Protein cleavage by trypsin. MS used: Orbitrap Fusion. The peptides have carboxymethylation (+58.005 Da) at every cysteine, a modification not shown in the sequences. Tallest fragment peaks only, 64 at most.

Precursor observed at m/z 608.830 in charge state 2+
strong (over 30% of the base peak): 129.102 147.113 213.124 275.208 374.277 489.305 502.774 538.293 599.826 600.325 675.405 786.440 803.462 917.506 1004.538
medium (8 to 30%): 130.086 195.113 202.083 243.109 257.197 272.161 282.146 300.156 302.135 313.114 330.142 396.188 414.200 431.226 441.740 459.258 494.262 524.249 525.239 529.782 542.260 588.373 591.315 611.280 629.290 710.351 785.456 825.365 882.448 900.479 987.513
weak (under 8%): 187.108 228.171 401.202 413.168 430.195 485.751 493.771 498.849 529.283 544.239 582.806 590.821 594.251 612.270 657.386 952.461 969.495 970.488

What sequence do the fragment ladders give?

Converting the precursor at m/z 608.830 (2+) to neutral mass gives 1215.645 Da.

Take water plus a proton (19.018) as the start and read the y series from the C-terminus:
y1 147.113: +128.095 = K
y2 275.208: +128.095 = K
y3 374.277: +99.069 = V
y4 489.305: +115.028 = D
y5 588.373: +99.068 = V
y6 675.405: +87.032 = S
y7 803.462: +128.057 = Q
y8 917.506: +114.044 = N
y9 1004.538: +87.032 = S
The whole peptide (MH+) lies 212.11 above the last y ion, matching a stretch of undetermined residues

b series read N-terminus first; origin at a proton (1.007):
b? 213.124: +212.117 = a stretch of undetermined residues
b? 300.156: +87.032 = S
b? 414.200: +114.044 = N
b? 542.260: +128.060 = Q
b? 629.290: +87.030 = S

These steps get as far as <gap 212.117>SNQSVDVKK, leaving the gaps open.

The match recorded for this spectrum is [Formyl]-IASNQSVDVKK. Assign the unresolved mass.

Gap 212.117 -> [Formyl]-IA (212.116)
Total: 1215.646 Da calculated, 1215.645 Da from the precursor.

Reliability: 90%
Matched peaks:
y1-H2O	129.10
y1-NH3	130.09
y1	147.11
int SV	187.11
b2-H2O	195.11
int SN	202.08
b2	213.12
int VK	228.17
int NQ	243.11
y2-H2O	257.20
a3	272.16
y2	275.21
b3-H2O	282.15
b3	300.16
int SVD	302.14
int SNQ	330.14
y3	374.28
b4-H2O	396.19
int SVDV	401.20
b4	414.20
int QSVD	430.20
y8++	459.26
y4	489.31
y9-H2O++	493.77
y9-NH3++	494.26
y9++	502.77
b5-H2O	524.25
y10-H2O++	529.28
y10-NH3++	529.78
y10++	538.29
b5	542.26
y5	588.37
precursor-H2O++	599.83
precursor-H2O++ 13C	600.33
b6-H2O	611.28
b6-NH3	612.27
b6	629.29
y6	675.41
b7-H2O	710.35
y7-H2O	785.46
y7-NH3	786.44
y7	803.46
y8-NH3	900.48
y8	917.51
y9-NH3	987.51
y9	1004.54